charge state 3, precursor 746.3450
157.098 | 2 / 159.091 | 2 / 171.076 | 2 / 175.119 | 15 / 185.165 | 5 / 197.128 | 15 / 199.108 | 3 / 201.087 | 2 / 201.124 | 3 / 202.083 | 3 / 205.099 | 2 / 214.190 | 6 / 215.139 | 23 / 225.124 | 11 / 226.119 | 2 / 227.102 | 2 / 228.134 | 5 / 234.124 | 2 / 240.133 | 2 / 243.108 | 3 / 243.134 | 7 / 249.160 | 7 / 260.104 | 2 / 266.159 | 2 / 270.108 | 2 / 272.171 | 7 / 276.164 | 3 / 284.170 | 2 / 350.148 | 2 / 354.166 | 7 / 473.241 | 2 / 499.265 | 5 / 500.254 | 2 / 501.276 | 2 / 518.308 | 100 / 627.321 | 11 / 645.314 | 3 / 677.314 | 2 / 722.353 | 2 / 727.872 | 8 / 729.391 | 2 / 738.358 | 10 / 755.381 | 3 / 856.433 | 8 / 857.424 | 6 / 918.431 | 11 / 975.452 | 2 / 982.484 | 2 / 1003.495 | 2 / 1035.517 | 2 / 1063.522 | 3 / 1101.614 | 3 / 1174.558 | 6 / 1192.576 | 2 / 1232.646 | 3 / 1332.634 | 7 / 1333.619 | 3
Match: ELEASNNFGTGNFTQGAGGTHK
ID confidence: 90%
Lower-ranked matches: none in contention
Mods: none
Chemical formula: C94H141N29O35
Mass error: -0.6 ppm
Share of listed intensity explained: 30%
From protein: Dedicator of cytokinesis 1 (DPMN_068051, A0A9D3Z0D1)
Protein's organism: Dreissena polymorpha
Matched peaks: a2 215.14, y7 627.32, b2-H2O 225.12, y8-NH3 738.36, y9 856.43, y14 1332.63, b3-H2O 354.17, b2 243.13, y12 1174.56, y5 499.27, y8 755.38, internal GAGG 243.11, y10 1003.50, y2-H2O 266.16, y2 284.17

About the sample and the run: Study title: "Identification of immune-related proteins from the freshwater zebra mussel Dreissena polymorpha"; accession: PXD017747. Source species: Dreissena polymorpha. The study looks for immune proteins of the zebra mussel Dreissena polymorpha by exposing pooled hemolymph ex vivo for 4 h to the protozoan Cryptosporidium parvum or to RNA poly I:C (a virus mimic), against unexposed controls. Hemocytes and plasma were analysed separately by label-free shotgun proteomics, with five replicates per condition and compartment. Protease used: trypsin. Data were collected on Q Exactive HF.